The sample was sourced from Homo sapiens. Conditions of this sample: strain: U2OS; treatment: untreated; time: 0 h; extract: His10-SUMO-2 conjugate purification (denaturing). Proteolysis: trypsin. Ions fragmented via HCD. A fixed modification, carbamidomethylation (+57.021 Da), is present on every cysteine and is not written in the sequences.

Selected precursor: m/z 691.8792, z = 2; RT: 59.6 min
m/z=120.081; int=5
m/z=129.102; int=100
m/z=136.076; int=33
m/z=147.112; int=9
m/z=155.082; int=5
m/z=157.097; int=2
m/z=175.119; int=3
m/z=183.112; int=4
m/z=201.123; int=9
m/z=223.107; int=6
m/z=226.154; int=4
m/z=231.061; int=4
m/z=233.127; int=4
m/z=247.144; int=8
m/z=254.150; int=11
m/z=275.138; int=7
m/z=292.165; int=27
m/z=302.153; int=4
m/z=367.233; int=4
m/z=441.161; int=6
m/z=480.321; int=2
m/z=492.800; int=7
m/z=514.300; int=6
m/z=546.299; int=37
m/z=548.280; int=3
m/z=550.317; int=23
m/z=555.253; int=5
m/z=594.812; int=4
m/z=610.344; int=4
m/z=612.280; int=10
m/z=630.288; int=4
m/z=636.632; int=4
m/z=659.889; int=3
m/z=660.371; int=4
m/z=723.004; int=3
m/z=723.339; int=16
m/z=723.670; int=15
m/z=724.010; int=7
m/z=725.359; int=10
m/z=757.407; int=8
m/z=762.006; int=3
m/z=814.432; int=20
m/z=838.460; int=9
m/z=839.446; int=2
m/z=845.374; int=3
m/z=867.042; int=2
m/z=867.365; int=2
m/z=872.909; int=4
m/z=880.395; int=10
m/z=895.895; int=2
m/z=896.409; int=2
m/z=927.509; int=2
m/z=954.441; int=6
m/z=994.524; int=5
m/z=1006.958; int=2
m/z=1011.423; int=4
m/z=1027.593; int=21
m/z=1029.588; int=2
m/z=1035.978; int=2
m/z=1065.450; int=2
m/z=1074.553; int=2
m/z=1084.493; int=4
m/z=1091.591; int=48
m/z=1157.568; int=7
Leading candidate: YKPGVLLGFNM[Oxidation]K
Match confidence: near certain
Share of listed intensity explained: 58%; Backbone bonds with an ion: 7 of 11; Source protein: Activity-dependent neuroprotector homeobox protein (ADNP, Q9H2P0); Observed mass: 1381.744 Da; Residues the ladder does not order: G4-L6, F9-M11
Peak identities: Imm-F 120.081, y1-H2O+ 129.102, Imm-Y 136.076, y1+ 147.112, int. PGV 254.150, b2-NH3+ 275.138, b2+ 292.165, int. PGVL 367.233, y10-CH4SO++ 514.300, y10++ 546.299, y5-CH4SO+ 548.280, y4+ 555.253, y11++ 610.344, y5+ 612.280, y6+ 725.359, y9+ 994.524, y10-CH4SO+ 1027.593, y10-NH3+ 1074.553, y10+ 1091.591